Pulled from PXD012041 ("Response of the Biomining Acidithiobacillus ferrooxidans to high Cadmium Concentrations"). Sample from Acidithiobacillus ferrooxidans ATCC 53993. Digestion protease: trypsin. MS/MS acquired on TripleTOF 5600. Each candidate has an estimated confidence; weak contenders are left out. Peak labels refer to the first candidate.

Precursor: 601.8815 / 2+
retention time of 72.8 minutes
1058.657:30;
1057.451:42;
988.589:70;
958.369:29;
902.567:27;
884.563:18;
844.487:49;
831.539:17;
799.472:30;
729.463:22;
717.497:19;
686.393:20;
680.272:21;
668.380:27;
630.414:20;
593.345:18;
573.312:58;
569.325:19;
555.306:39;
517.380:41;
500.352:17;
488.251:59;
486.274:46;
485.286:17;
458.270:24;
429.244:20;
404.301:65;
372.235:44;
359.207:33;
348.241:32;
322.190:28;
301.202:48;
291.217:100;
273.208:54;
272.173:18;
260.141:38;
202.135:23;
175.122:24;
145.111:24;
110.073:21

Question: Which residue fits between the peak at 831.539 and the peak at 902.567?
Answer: A difference of 71.028 is observed; it matches alanine (A), residue mass 71.037.

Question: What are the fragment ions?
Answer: y1+ (291.217) | y2+ (404.301) | y3+ (517.380) | y5+ (717.497) | y6+ (831.539) | y7+ (902.567) | b2+ (301.202) | b3+ (372.235) | b4+ (486.274) | b5+ (573.312) | b6+ (686.393) | b7+ (799.472) | y3-NH3+ (500.352) | y7-H2O+ (884.563) | b5-H2O+ (555.306) | b6-H2O+ (668.380) | a2+ (273.208)

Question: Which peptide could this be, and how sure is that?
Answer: (itraq4)-GVANSILIK(itraq4) - 0.99

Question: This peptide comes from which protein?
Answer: Enolase (eno, B5EPM7), residues 328 to 336.

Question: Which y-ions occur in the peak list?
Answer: y1, y2, y3, y5, y6 and y7.